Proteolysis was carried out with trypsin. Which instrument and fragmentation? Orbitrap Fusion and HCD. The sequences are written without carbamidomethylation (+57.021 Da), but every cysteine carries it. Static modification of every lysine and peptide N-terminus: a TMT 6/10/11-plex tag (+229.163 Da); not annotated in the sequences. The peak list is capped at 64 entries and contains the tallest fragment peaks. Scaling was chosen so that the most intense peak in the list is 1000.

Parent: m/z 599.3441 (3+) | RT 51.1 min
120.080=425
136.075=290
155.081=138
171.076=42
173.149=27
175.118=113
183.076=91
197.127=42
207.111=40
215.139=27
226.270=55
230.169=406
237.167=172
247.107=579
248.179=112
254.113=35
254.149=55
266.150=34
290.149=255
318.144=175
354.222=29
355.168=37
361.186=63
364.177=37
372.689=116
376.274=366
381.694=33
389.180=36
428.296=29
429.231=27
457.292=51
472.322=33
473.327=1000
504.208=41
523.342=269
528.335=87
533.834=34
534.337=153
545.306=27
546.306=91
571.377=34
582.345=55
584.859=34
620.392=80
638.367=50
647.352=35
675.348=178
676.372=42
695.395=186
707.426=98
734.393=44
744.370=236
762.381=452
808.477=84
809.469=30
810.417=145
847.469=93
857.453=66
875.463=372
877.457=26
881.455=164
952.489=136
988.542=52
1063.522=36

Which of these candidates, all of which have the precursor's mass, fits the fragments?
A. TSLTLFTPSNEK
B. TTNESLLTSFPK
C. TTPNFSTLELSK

Pick B, TTNESLLTSFPK.

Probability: 0.99
Fragment matches: {"376.27": "y1", "473.33": "y2", "237.17": "y2++", "620.39": "y3", "707.43": "y4", "808.48": "y5", "546.31": "b3", "675.35": "b4", "762.38": "b5", "875.46": "b6", "988.54": "b7", "744.37": "b5-H2O", "857.45": "b6-H2O", "647.35": "a4", "847.47": "a6", "197.13": "internal LT-H2O", "215.14": "internal LT", "120.08": "imm F", "230.17": "cleaved tag"}